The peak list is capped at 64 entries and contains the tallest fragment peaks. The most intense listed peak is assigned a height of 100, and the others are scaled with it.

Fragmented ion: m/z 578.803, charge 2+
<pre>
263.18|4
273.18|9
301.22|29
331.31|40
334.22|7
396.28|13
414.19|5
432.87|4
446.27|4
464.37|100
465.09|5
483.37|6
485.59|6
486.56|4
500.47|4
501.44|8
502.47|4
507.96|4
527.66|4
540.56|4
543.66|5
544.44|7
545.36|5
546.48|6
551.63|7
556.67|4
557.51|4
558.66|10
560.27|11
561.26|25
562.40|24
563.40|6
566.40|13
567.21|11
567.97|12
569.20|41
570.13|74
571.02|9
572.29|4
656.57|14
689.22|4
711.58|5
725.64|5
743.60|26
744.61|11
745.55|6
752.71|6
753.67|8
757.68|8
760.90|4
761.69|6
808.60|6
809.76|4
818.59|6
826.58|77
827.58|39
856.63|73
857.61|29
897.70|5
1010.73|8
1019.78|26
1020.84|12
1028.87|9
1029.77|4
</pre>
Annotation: b7 826.58; precursor-H2O(2+) 570.13; y8 856.63; y3 331.31; b7 isotope 827.58; b2 301.22; y8 isotope 857.61; y9 1019.78; y7 743.60; y6 656.57; b3-H2O 396.28; y9 isotope 1020.84; y7 isotope 744.61; a2 273.18; b9 1010.73; b4 501.44; b4-H2O 483.37; b7-H2O 808.60; b6 711.58; y7-H2O 725.64; b7-H2O isotope 809.76; y4 446.27
Likeliest peptide: HYLSPIDPSK, very high
Mods: none | Formula: C53H81N13O16 | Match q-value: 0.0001

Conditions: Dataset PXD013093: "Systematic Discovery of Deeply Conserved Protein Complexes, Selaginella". Sample organism: Selaginella moellendorffii. Recorded for this sample: run type: fraction series; material: green tissue; extract: native protein extract, size exclusion chromatography; fraction: SEC fraction 26. The peptides result from digestion with trypsin. Spectra were acquired on Orbitrap Fusion Lumos. The fragment scans are low resolution (about ±0.5 m/z).